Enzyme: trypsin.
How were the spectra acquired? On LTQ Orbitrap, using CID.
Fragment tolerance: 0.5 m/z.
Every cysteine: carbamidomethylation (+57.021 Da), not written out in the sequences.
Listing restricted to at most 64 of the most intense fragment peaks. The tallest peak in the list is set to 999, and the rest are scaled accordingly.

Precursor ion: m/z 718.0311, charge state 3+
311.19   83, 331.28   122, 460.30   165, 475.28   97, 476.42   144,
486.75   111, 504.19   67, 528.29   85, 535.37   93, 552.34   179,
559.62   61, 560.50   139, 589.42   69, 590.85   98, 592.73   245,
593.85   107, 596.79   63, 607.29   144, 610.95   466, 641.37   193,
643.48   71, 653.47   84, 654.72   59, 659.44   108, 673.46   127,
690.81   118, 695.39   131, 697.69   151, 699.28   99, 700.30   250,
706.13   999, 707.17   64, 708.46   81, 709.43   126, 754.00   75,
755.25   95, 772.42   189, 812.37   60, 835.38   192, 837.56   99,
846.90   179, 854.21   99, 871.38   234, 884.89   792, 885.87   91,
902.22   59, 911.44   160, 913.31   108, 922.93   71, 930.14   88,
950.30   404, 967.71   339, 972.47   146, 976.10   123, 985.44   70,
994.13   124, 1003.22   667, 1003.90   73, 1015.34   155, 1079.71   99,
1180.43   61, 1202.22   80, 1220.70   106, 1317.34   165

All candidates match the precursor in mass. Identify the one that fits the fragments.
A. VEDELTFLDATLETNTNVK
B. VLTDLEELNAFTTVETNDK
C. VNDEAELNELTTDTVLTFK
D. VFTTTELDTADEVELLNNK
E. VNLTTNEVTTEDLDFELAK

Selected: E, VNLTTNEVTTEDLDFELAK. Match counts for b and y ions: 1 for A, 1 for B, 4 for C, 1 for D and 20 for E.

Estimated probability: 0.99
Fragment matches:
331.28: y3
460.30: y4
486.75: b9^2
528.29: b10-H2O^2
589.42: y5-H2O
590.85: y10^2
592.73: b11-H2O^2
607.29: y5
641.37: y11^2
643.48: b6
659.44: b12^2
690.81: y12^2
755.25: y13^2 or b7-NH3
772.42: b7
812.37: y14^2
835.38: y7
846.90: b15^2
871.38: b8
902.22: b16-H2O^2
911.44: b16^2
913.31: y16^2
950.30: y8
967.71: b17^2
972.47: b9
1003.22: b18^2
1180.43: y10